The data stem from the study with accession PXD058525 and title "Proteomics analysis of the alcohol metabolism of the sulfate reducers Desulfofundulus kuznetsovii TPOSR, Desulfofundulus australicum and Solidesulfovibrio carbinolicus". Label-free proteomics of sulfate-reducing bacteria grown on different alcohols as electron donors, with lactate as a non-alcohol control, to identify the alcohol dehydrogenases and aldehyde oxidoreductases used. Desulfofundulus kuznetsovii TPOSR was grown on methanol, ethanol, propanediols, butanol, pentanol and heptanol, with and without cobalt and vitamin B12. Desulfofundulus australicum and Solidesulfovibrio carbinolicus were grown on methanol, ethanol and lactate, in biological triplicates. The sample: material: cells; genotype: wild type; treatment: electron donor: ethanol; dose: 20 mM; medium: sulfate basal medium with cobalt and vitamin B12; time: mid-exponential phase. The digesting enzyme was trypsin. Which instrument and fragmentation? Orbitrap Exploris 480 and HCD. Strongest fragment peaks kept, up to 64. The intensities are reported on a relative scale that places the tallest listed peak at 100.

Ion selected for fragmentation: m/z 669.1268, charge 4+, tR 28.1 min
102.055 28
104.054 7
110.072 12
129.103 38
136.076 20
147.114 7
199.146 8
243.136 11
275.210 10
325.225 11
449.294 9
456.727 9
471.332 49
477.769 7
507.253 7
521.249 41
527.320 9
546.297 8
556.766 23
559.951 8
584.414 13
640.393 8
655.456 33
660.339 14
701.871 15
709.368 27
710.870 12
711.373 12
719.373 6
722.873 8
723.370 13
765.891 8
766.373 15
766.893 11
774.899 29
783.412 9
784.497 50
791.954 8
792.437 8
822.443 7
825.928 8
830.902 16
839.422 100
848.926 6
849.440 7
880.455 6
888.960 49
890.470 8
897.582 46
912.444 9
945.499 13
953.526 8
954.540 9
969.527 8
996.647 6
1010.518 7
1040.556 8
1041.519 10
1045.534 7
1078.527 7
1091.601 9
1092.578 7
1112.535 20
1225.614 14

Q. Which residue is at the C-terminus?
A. Lysine (K).

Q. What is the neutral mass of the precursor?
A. Subtract 1.00728 from the m/z and multiply the result by 4: 2672.478 Da.

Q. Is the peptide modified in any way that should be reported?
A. No modifications to list.

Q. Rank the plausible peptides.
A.
- KGEVLLEANHPMTQEVLEALPVKK [99%]

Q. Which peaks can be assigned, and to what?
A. 839.422 b15++; 784.497 y7; 888.960 b16++; 471.332 y4; 897.582 y8; 129.103 y1-H2O; 655.456 y6; 774.899 b14++; 102.055 Imm-E; 830.902 b15-NH3++; 701.871 b13-H2O++; 766.373 b14-NH3++; 660.339 b12++; 584.414 y5; 945.499 b17++; 110.072 Imm-H; 711.373 b13++ 13C; 710.870 b13++; 325.225 internal PVK; 243.136 internal LE; 275.210 y2; 954.540 b9; 1091.601 b10; 449.294 y8++; 527.320 b5; 559.951 b15+++; 765.891 b14-H2O++; 791.954 y14++; 546.297 b10++; 104.054 Imm-M; 477.769 b9++; 147.114 y1; 1045.534 b19++; 880.455 b16-NH3++; 996.647 y9

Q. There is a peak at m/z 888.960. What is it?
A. m/z 888.960: b16++, the first 16 residues (KGEVLLEANHPMTQEV), charge 2+.

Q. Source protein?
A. DNA-directed RNA polymerase subunit beta (rpoB, A0A4P6HLU9, Solidesulfovibrio carbinolicus), residues 993 to 1016.

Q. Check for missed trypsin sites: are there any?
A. The number of missed sites is 2: after K1 and K23.